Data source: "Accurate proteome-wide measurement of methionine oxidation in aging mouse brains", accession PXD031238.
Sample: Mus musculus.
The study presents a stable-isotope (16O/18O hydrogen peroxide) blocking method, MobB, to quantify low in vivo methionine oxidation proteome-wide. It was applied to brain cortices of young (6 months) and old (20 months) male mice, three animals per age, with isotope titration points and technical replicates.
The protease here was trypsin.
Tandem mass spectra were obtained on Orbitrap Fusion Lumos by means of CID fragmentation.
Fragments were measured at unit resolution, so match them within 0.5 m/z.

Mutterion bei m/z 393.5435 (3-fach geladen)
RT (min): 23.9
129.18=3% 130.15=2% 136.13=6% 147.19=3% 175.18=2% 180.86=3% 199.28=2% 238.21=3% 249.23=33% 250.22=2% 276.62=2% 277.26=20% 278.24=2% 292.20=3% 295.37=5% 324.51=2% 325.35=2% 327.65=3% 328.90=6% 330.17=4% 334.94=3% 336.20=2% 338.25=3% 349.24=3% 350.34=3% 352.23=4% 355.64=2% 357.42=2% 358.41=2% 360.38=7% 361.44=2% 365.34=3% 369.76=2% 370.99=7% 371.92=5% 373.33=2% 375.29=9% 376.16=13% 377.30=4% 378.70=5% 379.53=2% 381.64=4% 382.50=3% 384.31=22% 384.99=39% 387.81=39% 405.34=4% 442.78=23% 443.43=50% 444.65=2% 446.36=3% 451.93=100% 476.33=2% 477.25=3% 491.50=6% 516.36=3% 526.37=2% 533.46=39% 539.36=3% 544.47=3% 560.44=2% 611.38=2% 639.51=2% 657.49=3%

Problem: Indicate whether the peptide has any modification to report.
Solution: The answer is no.

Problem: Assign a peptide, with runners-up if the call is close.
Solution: LYQALDDGKR
Posterior probability: 0.99

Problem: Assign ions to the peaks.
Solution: 136.13 [imm Y]; 175.18 [y1]; 249.23 [a2]; 277.26 [b2]; 360.38 [y3]; 361.44 [y3 13C]; 405.34 [b3]; 442.78 [y8-H2O++]; 451.93 [y8++]; 476.33 [b4]; 533.46 [y9++]

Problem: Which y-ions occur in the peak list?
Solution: y1, y3, y8 and y9.

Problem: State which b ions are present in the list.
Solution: b2, b3 and b4.

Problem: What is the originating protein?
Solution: Nesprin-1 (Syne1, Q6ZWR6), residues 6749 to 6758.

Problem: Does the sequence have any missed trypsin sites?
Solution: 1 missed, following K9.